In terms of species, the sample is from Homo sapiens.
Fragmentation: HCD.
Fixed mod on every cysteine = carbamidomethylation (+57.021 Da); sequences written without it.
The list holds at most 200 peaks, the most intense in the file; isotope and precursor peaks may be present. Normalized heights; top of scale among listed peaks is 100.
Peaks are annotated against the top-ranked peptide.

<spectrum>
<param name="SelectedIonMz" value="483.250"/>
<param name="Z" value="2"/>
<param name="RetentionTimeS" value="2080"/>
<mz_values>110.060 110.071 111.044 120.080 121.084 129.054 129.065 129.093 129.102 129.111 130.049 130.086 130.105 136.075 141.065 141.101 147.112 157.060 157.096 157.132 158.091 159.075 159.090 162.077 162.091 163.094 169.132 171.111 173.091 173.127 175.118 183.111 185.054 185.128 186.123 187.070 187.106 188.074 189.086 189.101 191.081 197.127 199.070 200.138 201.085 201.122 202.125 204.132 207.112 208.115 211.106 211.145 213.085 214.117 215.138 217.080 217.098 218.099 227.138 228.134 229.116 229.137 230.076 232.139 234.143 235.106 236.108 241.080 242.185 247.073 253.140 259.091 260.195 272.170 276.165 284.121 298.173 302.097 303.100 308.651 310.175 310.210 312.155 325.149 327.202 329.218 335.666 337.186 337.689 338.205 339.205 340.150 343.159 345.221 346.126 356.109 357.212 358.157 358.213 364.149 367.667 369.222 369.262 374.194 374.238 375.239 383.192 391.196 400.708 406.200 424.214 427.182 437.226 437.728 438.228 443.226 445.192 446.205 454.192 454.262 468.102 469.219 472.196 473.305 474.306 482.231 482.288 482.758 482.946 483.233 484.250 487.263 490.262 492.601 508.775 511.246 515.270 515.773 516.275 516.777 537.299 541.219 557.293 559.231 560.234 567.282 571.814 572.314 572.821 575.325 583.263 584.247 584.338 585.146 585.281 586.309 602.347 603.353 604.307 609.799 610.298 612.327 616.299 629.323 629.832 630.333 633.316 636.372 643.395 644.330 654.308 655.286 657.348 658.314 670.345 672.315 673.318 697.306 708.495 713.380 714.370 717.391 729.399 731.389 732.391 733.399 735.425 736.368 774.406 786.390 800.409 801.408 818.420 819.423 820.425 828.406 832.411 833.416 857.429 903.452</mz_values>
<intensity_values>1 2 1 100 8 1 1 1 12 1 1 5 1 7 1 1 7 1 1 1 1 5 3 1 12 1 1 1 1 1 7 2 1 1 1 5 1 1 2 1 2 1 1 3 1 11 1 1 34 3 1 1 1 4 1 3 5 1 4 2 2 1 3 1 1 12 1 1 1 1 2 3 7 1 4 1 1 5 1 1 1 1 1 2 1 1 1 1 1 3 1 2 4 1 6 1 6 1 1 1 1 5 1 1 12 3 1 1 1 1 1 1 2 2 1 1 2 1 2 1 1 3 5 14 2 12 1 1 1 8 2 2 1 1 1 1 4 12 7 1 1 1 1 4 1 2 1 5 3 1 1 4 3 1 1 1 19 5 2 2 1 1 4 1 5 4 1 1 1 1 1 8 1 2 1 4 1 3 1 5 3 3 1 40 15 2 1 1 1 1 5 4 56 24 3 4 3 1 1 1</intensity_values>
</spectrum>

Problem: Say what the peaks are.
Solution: 120.08 imm F, 121.08 imm F iso1, 129.10 y1-18, 130.09 y1-17, 147.11 y1, 186.12 int VN-28, 189.09 int SE-28, 199.07 int SE-18, 200.14 int NI-28, 201.12 int EV-28, 202.13 int EV-28 iso1, 207.11 a2, 208.12 a2 iso1, 211.11 int EV-18, 214.12 int VN, 217.08 int SE, 217.10 b2-18, 218.10 b2-18 iso1, 228.13 int NI, 229.12 int EV, 229.14 int NI iso1, 235.11 b2, 236.11 b2 iso1, 241.08 int EE-18, 242.19 y2-18, 259.09 int EE, 260.20 y2, 325.15 int EVN-18, 327.20 int VNI, 340.15 int EEV-18, 343.16 int EVN, 357.21 y3-17, 358.16 int EEV, 358.21 y3-17 iso1, 364.15 b3, 374.24 y3, 375.24 y3 iso1, 400.71 y7-18^2+, 445.19 int SEEV, 473.31 y4, 474.31 y4 iso1, 584.34 y5-18, 602.35 y5, 603.35 y5 iso1, 713.38 y6-18, 731.39 y6, 732.39 y6 iso1, 733.40 y6 iso2, 800.41 y7-18, 801.41 y7-18 iso1, 818.42 y7, 819.42 y7 iso1, 820.43 y7 iso2

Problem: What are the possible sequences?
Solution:
  FSEEVNIK - 0.99

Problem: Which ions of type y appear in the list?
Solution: y1, y2, y3, y4, y5, y6 and y7.

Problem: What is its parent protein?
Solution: Flotillin-2 (FLOT2, Q14254), residues 226 to 233.

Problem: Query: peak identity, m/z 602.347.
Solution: That's y5 at m/z 602.347, in other words the last 5 residues (EVNIK), charge 1+.

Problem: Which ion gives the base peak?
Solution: What appears at m/z 120.080 is imm F, namely the immonium ion of phenylalanine.